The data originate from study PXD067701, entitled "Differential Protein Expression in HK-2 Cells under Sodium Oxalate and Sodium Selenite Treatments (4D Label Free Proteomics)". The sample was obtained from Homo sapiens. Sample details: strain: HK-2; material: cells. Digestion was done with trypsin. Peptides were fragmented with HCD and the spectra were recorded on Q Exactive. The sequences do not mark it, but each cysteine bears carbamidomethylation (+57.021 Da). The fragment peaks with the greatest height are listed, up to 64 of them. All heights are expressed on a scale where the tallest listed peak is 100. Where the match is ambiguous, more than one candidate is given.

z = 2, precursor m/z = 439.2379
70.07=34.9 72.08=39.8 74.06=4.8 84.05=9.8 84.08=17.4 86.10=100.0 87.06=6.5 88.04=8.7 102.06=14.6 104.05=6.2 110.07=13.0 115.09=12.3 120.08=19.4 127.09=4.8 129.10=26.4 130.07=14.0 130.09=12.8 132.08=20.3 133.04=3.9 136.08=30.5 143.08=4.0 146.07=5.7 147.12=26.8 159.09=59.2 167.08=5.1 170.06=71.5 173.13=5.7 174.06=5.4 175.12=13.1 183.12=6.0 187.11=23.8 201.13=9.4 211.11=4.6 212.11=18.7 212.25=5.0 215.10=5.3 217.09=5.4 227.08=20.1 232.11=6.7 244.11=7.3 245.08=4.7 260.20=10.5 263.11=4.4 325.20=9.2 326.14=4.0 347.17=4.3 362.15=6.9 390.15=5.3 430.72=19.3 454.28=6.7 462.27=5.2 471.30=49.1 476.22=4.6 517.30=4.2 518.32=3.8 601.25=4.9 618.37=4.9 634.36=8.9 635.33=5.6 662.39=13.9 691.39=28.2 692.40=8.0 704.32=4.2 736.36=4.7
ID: WGYPNLK [secure, 98%]
Modified residues: none | Formula: C43H60N10O10 | Precursor mass error: +13.5 ppm | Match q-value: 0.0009 | Taxon: Homo sapiens | Neutral mass: 876.461 Da | Specificity: one end was not made by the enzyme
What each peak is: 147.12 [y1+]; 260.20 [y2+]; 471.30 [y4+]; 634.36 [y5+]; 691.39 [y6+]; 244.11 [b2+]; 129.10 [y1-H2O+]; 130.09 [y1-NH3+]; 454.28 [y4-NH3+]; 601.25 [b5-NH3+]; 430.72 [parent-NH3++]; 212.11 [int. PN]; 70.07 [Imm-P]; 84.08 [Imm-K-NH3]; 86.10 [Imm-L/I]; 87.06 [Imm-N]; 136.08 [Imm-Y]; 159.09 [Imm-W]